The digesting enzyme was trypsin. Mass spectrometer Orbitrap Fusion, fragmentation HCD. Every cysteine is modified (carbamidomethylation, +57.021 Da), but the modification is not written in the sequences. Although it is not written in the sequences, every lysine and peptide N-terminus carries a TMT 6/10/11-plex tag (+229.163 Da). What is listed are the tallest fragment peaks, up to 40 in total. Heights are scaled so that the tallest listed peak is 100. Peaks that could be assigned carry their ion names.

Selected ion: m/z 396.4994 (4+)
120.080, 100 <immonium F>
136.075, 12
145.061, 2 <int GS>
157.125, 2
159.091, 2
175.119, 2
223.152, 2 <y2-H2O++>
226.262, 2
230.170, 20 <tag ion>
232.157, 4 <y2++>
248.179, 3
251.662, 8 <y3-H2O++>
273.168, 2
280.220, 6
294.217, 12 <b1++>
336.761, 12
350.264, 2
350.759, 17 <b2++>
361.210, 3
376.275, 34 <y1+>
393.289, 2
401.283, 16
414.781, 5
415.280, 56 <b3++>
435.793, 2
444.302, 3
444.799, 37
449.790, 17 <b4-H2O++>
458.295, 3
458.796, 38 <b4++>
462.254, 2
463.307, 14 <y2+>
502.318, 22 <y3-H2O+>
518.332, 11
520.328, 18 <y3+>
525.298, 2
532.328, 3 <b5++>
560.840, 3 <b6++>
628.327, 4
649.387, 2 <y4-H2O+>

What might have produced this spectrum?
KIESFGSK (near certain, 99%)

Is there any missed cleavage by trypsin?
After K1; 1 in total.

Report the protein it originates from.
Peptidyl-prolyl cis-trans isomerase F, mitochondrial (PPIF, P30405), residues 183 to 190.

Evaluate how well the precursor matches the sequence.
Expected m/z 396.4997; deviation -0.9 ppm.